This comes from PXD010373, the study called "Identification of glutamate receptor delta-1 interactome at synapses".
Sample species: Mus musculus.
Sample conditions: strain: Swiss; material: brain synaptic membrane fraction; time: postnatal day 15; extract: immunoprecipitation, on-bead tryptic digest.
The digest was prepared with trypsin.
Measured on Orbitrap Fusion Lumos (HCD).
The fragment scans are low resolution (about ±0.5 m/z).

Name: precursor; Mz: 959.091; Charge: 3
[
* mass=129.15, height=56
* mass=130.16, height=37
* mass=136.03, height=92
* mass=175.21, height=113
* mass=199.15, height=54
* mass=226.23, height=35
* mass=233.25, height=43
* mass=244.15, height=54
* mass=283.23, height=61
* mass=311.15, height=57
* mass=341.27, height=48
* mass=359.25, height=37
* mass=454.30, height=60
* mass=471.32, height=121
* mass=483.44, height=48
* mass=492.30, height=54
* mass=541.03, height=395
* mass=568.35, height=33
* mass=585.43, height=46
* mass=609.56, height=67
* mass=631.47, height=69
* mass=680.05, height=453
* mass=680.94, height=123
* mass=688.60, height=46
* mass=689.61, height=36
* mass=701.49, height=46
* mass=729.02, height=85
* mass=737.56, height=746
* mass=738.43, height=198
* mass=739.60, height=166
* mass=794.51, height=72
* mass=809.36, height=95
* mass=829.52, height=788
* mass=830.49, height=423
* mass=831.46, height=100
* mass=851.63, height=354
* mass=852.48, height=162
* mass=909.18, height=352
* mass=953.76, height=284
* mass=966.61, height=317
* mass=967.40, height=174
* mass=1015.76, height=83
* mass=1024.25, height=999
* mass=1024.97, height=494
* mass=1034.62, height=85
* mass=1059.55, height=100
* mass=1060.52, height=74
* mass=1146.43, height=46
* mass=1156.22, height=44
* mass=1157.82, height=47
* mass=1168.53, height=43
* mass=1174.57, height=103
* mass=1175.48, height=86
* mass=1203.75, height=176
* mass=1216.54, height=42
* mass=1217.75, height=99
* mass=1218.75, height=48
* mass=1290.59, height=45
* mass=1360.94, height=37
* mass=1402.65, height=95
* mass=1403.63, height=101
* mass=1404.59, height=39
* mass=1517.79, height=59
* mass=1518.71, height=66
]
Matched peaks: 175.21 y1 | 471.32 y4 | 585.43 y5 | 829.52 y7 | 1059.55 y9 | 1174.57 y10 | 1402.65 y12 | 1517.79 y13 | 311.15 b2 | 809.36 b6 | 483.44 b7++ | 541.03 b8++ | 680.05 b10++ | 737.56 b11++ | 851.63 b13++ | 909.18 b14++ | 966.61 b15++ | 1024.25 b16++ | 454.30 y4-NH3 | 568.35 y5-NH3 | 1024.97 y17-H2O++ | 1217.75 y20-H2O++ | 283.23 a2 | 830.49 y7 isotope | 1060.52 y9 isotope | 1175.48 y10 isotope | 1403.63 y12 isotope | 1518.71 y13 isotope
Potential peptides: {"YFINRDRDYDDIDDDDPFNPQAR": "99%"}
Chemical formula: C124H175N35O45
Theoretical neutral mass: 2874.2481 Da
Explained intensity: 70%
Backbone bonds with an ion: 13 of 22
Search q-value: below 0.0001
From protein: Protein tweety homolog 2 (Ttyh2, Q3TH73)
Taxon: Mus musculus